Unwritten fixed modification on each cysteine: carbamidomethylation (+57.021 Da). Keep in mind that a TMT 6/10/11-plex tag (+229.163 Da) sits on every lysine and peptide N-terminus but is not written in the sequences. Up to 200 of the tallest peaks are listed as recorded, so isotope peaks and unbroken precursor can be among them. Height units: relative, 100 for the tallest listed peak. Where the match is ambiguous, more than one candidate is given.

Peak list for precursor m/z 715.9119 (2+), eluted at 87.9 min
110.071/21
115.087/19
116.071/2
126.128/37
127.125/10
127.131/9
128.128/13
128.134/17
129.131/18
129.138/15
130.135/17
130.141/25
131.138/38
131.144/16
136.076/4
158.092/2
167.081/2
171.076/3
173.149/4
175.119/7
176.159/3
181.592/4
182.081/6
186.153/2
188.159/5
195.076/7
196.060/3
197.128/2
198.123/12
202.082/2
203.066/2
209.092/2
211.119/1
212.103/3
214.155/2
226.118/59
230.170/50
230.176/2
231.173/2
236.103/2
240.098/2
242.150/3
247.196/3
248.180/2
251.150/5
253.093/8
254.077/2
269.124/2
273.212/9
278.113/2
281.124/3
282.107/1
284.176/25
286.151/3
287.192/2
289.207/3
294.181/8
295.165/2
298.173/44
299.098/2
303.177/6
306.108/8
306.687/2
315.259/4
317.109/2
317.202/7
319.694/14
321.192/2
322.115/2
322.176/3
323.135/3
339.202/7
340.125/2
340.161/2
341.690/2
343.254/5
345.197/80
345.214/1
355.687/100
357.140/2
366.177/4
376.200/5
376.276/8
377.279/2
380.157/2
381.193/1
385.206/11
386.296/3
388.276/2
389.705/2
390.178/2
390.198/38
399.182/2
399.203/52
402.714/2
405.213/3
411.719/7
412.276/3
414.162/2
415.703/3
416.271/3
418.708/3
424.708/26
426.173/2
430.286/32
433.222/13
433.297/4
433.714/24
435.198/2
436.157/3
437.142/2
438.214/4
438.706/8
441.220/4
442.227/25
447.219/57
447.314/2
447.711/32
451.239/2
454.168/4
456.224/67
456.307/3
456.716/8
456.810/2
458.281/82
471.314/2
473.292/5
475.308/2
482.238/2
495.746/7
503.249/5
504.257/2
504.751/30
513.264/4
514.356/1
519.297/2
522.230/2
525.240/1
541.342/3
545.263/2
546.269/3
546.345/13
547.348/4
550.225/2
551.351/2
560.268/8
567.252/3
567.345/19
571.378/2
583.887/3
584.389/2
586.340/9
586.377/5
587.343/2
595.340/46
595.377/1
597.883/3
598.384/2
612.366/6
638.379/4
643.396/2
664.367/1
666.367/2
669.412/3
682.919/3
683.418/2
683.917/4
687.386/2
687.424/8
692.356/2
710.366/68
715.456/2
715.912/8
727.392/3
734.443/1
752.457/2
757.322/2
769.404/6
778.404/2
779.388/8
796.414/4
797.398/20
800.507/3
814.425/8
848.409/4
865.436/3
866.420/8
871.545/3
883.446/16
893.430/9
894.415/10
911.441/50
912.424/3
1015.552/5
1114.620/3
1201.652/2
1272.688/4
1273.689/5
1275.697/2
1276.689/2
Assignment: SVGLTLAQEQR (confidence 90%)
Molecular formula: C58[13C]4H108N17[15N]O20; Calculated monoisotopic mass: 1429.8092 Da; Mass error: +0.0 ppm; Intensity explained: 18%; Cleavages seen: 9 of 10; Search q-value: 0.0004; From protein: Junctional cadherin 5 associated (JCAD, A0A8D1RT29); Protein positions: 1084-1094; Protein's organism: Sus scrofa; Precursor neutral mass: 1429.809 Da
Peak identities: 126.128: reporter | 127.125: reporter | 127.131: reporter | 128.128: reporter | 128.134: reporter | 129.131: reporter | 129.138: reporter | 130.135: reporter | 130.141: reporter | 131.138: reporter | 131.144: reporter | 158.092: y1-NH3 | 175.119: y1 | 230.170: intact tag | 231.173: intact tag iso1 | 286.151: y2-NH3 | 289.207: a1 | 303.177: y2 | 317.202: b1 | 388.276: a2 | 416.271: b2 | 473.292: b3 | 586.377: b4 | 669.412: b5-H2O | 687.424: b5 | 715.912: p²⁺ | 800.507: b6 | 871.545: b7 | 1015.552: y9 | 1114.620: y10

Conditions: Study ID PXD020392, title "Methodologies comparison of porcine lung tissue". Sample origin: Sus scrofa domesticus. The sample: material: lung tissue; tmt mix: control and hydrogen sulfide inhalation lung samples; fraction: fraction 4. enzyme=trypsin. Setup: Orbitrap Fusion Lumos, HCD.